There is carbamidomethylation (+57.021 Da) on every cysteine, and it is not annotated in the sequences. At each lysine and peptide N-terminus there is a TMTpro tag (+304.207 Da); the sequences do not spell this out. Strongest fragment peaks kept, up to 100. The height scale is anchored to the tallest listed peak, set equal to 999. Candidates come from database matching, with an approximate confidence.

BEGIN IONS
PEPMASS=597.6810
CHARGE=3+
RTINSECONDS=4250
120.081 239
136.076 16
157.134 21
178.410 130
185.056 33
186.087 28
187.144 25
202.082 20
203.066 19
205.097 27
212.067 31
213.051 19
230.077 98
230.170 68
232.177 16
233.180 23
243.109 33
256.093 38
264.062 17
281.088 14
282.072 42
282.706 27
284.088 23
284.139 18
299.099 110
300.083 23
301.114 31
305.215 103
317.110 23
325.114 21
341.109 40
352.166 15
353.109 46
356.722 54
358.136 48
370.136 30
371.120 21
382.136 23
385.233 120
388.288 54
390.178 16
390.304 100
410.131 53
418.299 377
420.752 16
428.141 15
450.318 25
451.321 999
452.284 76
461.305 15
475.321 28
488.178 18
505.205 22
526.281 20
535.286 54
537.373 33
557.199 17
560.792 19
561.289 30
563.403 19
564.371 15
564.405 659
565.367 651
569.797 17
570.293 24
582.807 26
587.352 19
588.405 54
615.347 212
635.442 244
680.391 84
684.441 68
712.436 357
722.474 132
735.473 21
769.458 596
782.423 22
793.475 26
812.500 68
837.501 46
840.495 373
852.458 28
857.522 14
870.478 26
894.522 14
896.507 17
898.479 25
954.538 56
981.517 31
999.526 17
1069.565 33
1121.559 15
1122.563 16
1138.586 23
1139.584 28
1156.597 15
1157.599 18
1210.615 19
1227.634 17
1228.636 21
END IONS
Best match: IFFGANDSALK, probability 0.99
Mods: only the fixed ones | Backbone bonds with an ion: 10 of 10 | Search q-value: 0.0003 | Protein match: Isoamyl acetate-hydrolyzing esterase 1 homolog (IAH1, Q2TAA2) | Species: Homo sapiens | Cleavage: one end was not made by the enzyme
What each peak is: 120.081 F immonium | 185.056 int DS-H2O | 186.087 int AN | 202.082 int ND-CO | 203.066 int DS | 205.097 int FG | 230.077 int ND | 243.109 int GAN | 282.706 y2 2+ | 299.099 int NDS-H2O | 301.114 int AND | 305.215 cleaved tag | 317.110 int NDS | 352.166 int FFG | 358.136 int GAND | 390.178 int FGAN | 390.304 a1 | 418.299 b1 | 451.321 y1 | 537.373 a2 | 564.405 y2 | 565.367 b2 | 635.442 y3 | 684.441 a3 | 712.436 b3 | 722.474 y4 | 769.458 b4 | 812.500 a5 | 837.501 y5 | 840.495 b5 | 954.538 b6 | 1069.565 b7 | 1138.586 b8-H2O | 1139.584 b8-H2O M+1 | 1156.597 b8 | 1157.599 b8 M+1 | 1210.615 b9-NH3 | 1227.634 b9 | 1228.636 b9 M+1

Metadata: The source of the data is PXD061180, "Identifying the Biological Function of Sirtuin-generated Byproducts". This sample is of Homo sapiens origin. Recorded for this sample: strain: HCT116; material: cell lysate; extract: soluble fraction after 48-58 °C heat gradient; multiplexed treatments: water control, O-acetyl-ADP-ribose, ADP-ribose, nicotinamide, NAD, AMP (1 mM each). The peptides come from proteins digested with trypsin. Acquisition details: instrument Orbitrap Fusion Lumos, fragmentation HCD.